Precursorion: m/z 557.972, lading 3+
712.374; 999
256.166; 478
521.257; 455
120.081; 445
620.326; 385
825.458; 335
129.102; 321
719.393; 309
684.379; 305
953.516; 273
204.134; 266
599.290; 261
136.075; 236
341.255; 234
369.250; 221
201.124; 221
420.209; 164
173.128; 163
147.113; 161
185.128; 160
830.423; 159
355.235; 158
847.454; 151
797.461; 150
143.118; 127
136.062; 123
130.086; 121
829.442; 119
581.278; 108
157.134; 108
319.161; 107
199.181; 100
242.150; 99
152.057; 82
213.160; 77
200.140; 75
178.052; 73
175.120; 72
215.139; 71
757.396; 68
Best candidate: RPNSGSLIQVVTTDGK (99%)
Mods: none
Calculated monoisotopic mass: 1670.8951 Da
Bonds covered: 10 of 15
Protein's organism: Mus musculus
Measured neutral mass: 1670.894 Da
Assignments: 129.102 = y1-H2O, 130.086 = y1-NH3, 147.113 = y1, 173.128 = int SL-CO, 201.124 = int SL, 204.134 = y2, 242.150 = int IQ, 319.161 = y3, 355.235 = int LIQ, 420.209 = y4, 521.257 = y5, 581.278 = b6-H2O, 599.290 = b6, 620.326 = y6, 684.379 = a7, 712.374 = b7, 719.393 = y7, 797.461 = a8, 825.458 = b8, 829.442 = y8-H2O, 830.423 = y8-NH3, 847.454 = y8, 953.516 = b9

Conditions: The sample was sourced from Mus musculus. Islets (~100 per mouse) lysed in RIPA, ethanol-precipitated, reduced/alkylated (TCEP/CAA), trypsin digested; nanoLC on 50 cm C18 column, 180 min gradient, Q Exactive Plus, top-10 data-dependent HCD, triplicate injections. enzyme=trypsin. Fragment m/z values are singly charged equivalents where a charge could be assigned, and as recorded otherwise.